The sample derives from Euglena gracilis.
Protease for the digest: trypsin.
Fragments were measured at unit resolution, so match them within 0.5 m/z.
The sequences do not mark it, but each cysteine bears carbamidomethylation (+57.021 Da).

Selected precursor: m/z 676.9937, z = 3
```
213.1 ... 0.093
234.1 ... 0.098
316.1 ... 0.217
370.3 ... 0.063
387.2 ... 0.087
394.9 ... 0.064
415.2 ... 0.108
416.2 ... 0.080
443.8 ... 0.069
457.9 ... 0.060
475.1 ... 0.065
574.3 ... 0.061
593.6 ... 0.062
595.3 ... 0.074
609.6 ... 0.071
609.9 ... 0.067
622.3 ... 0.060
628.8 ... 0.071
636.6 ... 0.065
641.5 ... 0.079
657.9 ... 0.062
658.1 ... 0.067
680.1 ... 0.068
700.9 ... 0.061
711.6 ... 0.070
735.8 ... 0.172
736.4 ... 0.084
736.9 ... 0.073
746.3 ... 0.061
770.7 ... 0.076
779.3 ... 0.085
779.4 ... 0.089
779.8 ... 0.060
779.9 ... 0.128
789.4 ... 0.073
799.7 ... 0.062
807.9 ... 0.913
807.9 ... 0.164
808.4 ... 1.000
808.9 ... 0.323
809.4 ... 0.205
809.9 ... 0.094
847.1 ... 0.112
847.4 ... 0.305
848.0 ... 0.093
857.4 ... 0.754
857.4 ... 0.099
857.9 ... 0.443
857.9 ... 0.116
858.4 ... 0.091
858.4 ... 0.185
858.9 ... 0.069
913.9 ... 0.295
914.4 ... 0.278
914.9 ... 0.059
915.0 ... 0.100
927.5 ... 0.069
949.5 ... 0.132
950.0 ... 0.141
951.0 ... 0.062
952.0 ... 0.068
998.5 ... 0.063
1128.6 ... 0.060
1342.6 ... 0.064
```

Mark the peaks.
y2 +SK: 234.1
y10: 1128.6
y11(2+) +D: 622.3
y12 +V: 1342.6
y14(2+) +GA: 735.8
y15(2+) +S: 779.9
y16(2+) +G: 808.4
y17(2+) +V: 857.4
y18(2+) +L: 913.9
y19(2+) +A: 950.0
b3 +MAL: 316.1
b4 +V: 415.2
y7-NH3: 789.4
a4: 387.2

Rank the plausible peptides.
MALVGSGAVDHGQLCDLASK - very strong

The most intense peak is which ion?
The peak at m/z 808.4 is the ion y16(2+), which here means the last 16 residues (GSGAVDHGQLCDLASK), charge 2+.

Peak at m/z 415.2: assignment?
Peak at m/z 415.2, assigned b4: the first 4 residues (MALV), charge 1+.

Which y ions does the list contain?
y2, y10, y11, y12, y14, y15, y16, y17, y18 and y19.